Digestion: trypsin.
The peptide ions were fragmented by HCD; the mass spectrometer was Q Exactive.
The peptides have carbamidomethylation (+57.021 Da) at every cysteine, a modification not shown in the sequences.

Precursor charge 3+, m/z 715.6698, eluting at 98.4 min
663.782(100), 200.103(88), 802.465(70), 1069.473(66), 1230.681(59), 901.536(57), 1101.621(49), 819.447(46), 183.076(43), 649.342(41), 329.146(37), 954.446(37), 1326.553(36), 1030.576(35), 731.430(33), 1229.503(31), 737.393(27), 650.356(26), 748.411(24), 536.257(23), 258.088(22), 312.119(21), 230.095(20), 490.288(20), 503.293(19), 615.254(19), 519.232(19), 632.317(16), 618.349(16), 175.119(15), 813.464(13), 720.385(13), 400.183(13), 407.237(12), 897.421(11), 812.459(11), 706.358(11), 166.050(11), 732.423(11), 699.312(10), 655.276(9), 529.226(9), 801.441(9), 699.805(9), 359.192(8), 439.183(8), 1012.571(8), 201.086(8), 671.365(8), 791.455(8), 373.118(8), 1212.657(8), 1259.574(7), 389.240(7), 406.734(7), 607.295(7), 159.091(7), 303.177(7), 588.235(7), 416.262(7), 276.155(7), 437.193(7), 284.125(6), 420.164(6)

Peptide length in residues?
A total of 19 residues.

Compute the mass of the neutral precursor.
2143.988 Da, the result of (m/z minus 1.00728) times 3.

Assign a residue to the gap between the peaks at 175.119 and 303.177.
The peaks are 128.058 apart, matching glutamine (Q) with residue mass 128.059.

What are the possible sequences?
{"QGHNVIVAPCN[Deamidated]GCSFSLQR": "99%"}

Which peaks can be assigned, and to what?
y_11++: 663.782
y_9: 1069.473
b_8: 819.447
b_6: 649.342
y_8: 954.446
y_11: 1326.553
y_10: 1229.503
y_6: 737.393
y_5: 650.356
b_7: 748.411
b_5: 536.257
y_4: 503.293
y_10++: 615.254
b_5-NH3: 519.232
b_6-NH3: 632.317
y_1: 175.119
y_7: 897.421
b_8-H2O: 801.441
a_8: 791.455
internal PCN[Deamidated]: 373.118
y_2: 303.177
y_3: 416.262
b_4: 437.193
b_4-NH3: 420.164

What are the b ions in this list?
b4, b5, b6, b7 and b8.